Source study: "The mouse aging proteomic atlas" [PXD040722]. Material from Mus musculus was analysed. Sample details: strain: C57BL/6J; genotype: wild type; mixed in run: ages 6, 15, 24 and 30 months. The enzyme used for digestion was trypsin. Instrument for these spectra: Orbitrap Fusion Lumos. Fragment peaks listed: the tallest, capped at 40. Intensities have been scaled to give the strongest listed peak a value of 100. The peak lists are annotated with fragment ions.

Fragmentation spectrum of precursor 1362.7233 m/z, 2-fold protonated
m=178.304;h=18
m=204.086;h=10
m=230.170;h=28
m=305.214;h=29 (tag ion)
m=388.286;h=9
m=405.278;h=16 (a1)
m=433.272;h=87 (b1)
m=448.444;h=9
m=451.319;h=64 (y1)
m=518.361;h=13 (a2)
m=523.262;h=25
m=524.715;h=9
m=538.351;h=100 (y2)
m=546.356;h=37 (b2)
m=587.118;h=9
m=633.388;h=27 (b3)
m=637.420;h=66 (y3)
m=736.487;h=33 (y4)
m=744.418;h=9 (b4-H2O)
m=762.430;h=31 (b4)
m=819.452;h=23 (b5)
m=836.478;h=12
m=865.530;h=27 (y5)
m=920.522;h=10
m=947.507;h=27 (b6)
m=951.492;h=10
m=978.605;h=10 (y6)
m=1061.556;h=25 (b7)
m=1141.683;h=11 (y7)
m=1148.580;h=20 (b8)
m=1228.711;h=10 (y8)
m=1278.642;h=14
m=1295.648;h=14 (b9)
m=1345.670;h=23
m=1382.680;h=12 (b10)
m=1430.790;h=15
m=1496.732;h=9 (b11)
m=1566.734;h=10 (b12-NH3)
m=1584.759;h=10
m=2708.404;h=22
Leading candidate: [TMTpro]-QLSEGQNSFSNSYLEVVSK[TMTpro]
Probability: 99%
Modifications: a TMTpro tag on the N-terminus and a TMTpro tag on K19
Molecular formula: C107[13C]14H192N26[15N]4O40
Theoretical neutral mass: 2723.4263 Da
Mass error: +2.1 ppm
Share of listed intensity explained: 75%
Protein: Expressed sequence AI182371 (AI182371, A2AS37)
Residues: 99-117